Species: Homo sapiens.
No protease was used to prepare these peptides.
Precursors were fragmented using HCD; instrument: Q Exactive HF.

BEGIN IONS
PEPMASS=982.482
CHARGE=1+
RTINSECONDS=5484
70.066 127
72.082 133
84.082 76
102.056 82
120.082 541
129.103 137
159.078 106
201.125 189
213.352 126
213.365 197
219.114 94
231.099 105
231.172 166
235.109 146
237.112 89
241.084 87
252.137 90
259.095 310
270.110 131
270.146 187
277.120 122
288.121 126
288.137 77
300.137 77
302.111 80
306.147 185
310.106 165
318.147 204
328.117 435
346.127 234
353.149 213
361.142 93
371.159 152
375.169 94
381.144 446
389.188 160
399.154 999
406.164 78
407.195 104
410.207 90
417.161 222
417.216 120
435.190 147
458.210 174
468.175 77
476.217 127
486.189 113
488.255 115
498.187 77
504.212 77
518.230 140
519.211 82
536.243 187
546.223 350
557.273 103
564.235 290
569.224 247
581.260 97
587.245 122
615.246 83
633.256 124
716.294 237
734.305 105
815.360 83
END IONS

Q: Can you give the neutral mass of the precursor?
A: It is 981.475 Da, since (m/z − 1.00728) × 1 gives that value.

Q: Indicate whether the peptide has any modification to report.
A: No, nothing to report.

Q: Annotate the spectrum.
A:
  72.082 Imm-V
  102.056 a1
  120.082 Imm-F
  231.099 a2
  231.172 y2
  259.095 b2
  270.110 internal-ESA-H2O
  288.121 internal-ESA
  288.137 internal-SAF-H2O
  306.147 internal-SAF
  346.127 b3
  399.154 b4-H2O
  407.195 internal-AFST
  417.161 b4
  435.190 internal-ESAF
  536.243 a5
  546.223 b5-H2O
  564.235 b5
  633.256 b6-H2O
  734.305 b7-H2O

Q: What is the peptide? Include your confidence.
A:
* EESAFSTVL (prob. 0.99)

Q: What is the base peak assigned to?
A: m/z 399.154 is identified as b4-H2O, representing the first 4 residues (EESA), charge 1+ after loss of water.

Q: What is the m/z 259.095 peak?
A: The annotation at m/z 259.095 is b2, which stands for the first 2 residues (EE), charge 1+.

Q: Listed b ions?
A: b2, b3, b4 and b5.